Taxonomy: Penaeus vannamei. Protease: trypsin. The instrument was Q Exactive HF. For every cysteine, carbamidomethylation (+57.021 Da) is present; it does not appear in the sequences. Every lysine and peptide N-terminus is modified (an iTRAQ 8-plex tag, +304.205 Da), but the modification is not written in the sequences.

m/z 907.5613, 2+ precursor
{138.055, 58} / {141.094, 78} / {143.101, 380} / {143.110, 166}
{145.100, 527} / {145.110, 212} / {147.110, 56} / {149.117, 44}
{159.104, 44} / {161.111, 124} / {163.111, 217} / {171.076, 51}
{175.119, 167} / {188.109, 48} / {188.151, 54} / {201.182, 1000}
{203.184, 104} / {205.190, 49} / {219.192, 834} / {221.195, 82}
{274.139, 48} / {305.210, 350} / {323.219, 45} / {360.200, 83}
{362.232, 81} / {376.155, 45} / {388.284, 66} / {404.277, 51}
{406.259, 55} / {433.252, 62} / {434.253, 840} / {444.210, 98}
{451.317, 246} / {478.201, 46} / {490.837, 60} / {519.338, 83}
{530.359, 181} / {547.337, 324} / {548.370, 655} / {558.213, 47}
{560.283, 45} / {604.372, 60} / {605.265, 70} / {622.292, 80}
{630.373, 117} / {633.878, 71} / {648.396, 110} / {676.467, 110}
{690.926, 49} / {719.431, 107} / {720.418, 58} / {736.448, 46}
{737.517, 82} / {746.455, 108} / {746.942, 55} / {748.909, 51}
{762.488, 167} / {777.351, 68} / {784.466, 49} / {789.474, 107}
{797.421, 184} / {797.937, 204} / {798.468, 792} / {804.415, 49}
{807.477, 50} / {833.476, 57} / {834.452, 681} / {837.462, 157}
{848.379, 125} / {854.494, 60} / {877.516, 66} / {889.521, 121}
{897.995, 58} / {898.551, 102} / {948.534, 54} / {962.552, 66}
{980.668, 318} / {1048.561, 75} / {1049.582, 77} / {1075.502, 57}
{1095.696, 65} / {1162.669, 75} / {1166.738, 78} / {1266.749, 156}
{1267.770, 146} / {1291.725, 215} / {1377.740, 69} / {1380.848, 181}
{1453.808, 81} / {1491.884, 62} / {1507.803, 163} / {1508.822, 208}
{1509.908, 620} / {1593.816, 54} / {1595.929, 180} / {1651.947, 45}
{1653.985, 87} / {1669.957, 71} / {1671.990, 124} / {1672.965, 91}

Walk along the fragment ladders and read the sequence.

Charge 2+ and m/z 907.5613 put the neutral mass of the precursor at 1813.108 Da.

y ladder, read from the C-terminal end, beginning with water plus a proton (19.018):
y1 451.317: +432.299 = K(+304.21)
y2 548.370: +97.053 = P
y3 980.668: +432.298 = K(+304.21)
y4 1095.696: +115.028 = D
y5 1166.738: +71.042 = A
y6 1267.770: +101.032 = T
Remainder from the last y ion to MH+: 546.35 = a gap that could be E + L/I, after taking off the terminal +304.21

Beginning at a proton (1.007), read the b ions from the N-terminus:
b1 434.253: +433.246 = E with the terminal +304.21
b2 547.337: +113.084 = L/I
b(n) 834.452: +287.115 = a gap that could be T + W
b(n) 1266.749: +432.297 = K(+304.21)
From the last b ion up to MH+ less water: 529.36 = a gap that could be K(+304.21) + P

The matched peptide is ELTADKPK, calculated mass 1813.108 Da. Telling L from I takes more than these masses.

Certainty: near certain, 99%
Peak labels:
451.32  y1
548.37  y2
980.67  y3
1095.70  y4
1166.74  y5
1267.77  y6
434.25  b1
547.34  b2
834.45  b5
1266.75  b6
633.88  b6++
530.36  y2-H2O
630.37  b3-H2O
406.26  a1
519.34  a2
898.55  prec-H2O++
720.42  int. TADK
305.21  whole tag